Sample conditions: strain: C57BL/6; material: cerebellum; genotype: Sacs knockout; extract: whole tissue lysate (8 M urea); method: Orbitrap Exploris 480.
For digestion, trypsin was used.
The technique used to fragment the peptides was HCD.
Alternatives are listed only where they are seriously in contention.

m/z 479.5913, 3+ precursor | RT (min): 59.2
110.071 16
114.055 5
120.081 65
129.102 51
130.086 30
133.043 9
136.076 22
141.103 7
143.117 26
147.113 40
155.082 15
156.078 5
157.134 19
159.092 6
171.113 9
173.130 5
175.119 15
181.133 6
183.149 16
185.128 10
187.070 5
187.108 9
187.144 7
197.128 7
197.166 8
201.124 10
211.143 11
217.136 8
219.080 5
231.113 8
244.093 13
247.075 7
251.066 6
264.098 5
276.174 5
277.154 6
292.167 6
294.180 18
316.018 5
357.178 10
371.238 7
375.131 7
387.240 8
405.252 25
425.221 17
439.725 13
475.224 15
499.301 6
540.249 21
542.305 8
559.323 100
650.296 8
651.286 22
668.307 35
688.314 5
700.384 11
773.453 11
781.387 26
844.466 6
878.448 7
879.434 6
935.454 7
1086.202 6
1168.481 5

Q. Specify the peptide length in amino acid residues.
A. 12 residues.

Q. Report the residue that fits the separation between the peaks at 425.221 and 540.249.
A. Between the peaks lies a gap of 115.028, matching aspartate (D), for which the residue mass is 115.027.

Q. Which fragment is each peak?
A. b(5) (559.323), immonium F (120.081), y(1)-H2O (129.102), y(1) (147.113), y(5) (668.307), y(1)-NH3 (130.086), y(6) (781.387), b(3) (405.252), y(5)-NH3 (651.286), immonium Y (136.076), y(4) (540.249), y(2) (294.180), y(3) (425.221), int. LP-CO (183.149), int. PG (155.082), y(7)^2 (439.725), int. QD (244.093), int. LP (211.143), int. LQD (357.178), y(5)-H2O (650.296), b(3)-H2O (387.240), int. QDM (375.131), int. DM (247.075), y(7) (878.448), y(8) (935.454), y(2)-NH3 (277.154), b(2) (292.167), int. DM-CO (219.080)

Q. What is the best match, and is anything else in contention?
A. KYLPGPLQDMFK (confident)

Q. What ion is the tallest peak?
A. The ion observed at m/z 559.323 is b(5). It represents the first 5 residues (KYLPG), charge 1+.

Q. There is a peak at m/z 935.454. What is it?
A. Assignment for m/z 935.454: y(8), i.e. the last 8 residues (GPLQDMFK), charge 1+.

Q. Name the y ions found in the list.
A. y1, y2, y3, y4, y5, y6, y7 and y8.